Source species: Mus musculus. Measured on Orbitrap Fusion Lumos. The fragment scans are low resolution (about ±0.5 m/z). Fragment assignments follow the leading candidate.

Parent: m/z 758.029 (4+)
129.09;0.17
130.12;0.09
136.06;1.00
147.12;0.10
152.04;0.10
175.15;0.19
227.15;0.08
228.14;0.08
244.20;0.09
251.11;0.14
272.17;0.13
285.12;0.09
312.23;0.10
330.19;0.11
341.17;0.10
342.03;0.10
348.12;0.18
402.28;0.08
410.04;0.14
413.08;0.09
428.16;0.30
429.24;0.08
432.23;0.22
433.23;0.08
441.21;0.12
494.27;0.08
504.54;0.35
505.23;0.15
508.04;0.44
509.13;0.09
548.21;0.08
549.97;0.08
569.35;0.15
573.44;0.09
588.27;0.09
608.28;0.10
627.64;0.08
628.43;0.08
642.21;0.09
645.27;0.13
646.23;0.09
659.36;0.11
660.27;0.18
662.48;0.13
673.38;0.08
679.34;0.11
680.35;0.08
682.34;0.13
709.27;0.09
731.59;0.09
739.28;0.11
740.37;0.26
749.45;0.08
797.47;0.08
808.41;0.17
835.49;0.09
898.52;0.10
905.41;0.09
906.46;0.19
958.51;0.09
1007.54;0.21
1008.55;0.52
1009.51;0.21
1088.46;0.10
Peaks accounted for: none made
Best candidate: no reliable match